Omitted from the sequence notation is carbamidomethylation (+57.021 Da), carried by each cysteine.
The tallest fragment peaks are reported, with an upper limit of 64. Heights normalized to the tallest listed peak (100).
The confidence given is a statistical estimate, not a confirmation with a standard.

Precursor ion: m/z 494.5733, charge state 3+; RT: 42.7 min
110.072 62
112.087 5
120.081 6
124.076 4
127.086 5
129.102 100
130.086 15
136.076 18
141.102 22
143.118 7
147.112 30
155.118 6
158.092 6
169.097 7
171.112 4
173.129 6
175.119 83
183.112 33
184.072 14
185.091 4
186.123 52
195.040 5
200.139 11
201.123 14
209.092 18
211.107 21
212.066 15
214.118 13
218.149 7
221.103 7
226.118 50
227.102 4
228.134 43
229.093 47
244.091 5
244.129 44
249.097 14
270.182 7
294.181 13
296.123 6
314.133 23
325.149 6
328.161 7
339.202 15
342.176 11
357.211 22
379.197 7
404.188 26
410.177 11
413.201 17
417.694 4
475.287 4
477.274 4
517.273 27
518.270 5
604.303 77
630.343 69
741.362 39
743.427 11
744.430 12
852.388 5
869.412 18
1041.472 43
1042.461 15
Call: INNVGDQHSINDR
Assignment confidence: very strong
Other possibilities: -
Modified residues: none | Error: -2.6 ppm | Cleavages seen: 8 of 12 | From protein: alpha-glucosidase (LOC100777498, I1MG74) | Species: Glycine max | Precursor neutral mass: 1480.698 Da | Stretches of unproven order: I1-N2, G5-D6, Q7-H8, N11-D12
Assignments: y1 = 175.119, y5 = 604.303, imm. H = 110.072, b2 = 228.134, y9 = 1041.472, precursor 2+ = 741.362, y4 = 517.273, y3 = 404.188, b2-NH3 = 211.107, y7 = 869.412, a2 = 200.139, b3 = 342.176, int. NNV = 328.161, b3-NH3 = 325.149, y1-NH3 = 158.092, y7-NH3 = 852.388, imm. R-NH3 = 112.087

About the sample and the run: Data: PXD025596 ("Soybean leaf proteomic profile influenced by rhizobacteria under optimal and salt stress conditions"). The sample derives from Glycine max. Recorded for this sample: material: leaf; setting: growth chamber, vermiculite; time: 28 days after planting. The proteins underwent trypsin digestion. Note that the instrument was Q Exactive HF.